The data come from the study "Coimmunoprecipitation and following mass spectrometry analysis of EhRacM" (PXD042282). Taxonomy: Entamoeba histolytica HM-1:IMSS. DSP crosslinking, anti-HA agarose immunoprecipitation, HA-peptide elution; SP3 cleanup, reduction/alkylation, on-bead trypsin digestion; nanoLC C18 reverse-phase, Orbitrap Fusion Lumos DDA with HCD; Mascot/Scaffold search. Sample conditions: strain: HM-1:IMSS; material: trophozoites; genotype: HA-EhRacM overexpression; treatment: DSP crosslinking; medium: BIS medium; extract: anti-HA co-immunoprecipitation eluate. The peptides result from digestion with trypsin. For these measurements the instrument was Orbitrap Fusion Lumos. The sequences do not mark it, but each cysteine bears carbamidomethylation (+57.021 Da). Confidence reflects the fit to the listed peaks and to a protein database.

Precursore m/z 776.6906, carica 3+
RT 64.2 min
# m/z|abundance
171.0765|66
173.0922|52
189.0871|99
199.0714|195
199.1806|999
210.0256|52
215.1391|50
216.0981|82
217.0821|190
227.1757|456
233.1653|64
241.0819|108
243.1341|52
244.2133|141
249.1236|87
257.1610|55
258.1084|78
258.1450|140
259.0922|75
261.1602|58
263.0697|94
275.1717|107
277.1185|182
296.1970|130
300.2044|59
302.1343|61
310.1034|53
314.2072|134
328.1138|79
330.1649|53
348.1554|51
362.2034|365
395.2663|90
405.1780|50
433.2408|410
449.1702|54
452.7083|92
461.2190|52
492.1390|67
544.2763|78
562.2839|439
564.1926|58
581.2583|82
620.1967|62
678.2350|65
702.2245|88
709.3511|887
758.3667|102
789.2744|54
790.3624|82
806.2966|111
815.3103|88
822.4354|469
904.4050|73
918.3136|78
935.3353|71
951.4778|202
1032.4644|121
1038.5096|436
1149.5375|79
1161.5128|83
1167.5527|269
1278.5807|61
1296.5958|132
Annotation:
275.17  y2 +QK
362.20  y3 +S
433.24  y4 +A
562.28  y5 +E
709.35  y6 +F
822.44  y7 +L
951.48  y8 +E
1038.51  y9 +S
1167.55  y10 +E
1296.60  y11 +E
227.18  b2 +II
314.21  b3 +S
790.36  b7
904.41  b8 +N
1032.46  b9 +Q
1161.51  b10 +E
257.16  y2-H2O
258.15  y2-NH3
173.09  y3-NH3++
544.28  y5-H2O
1149.54  y10-H2O
1278.58  y11-H2O
296.20  b3-H2O
395.27  b4-H2O
199.18  a2
189.09  int ES-CO
199.07  int ES-H2O
215.14  int EL-CO
216.10  int SQ
217.08  int ES
233.17  int LF-CO
241.08  int EE-H2O
243.13  int EL
249.12  int FE-CO
258.11  int QE
259.09  int EE
261.16  int LF
263.07  int DM(ox)
277.12  int FE
302.13  int SVD
330.16  int SEL
348.16  int FEA
449.17  int SVDM(ox)
492.14  int DM(ox)DN
Best hit: IISVDM(ox)DNQEESELFEASQK
P(correct): 99%
Alternative assignments: none
Theoretical neutral mass: 2327.0475 Da | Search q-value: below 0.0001 | Protein's organism: Entamoeba histolytica | Observed mass: 2327.050 Da | Order not shown by the fragments: V4-D7, Q19-K20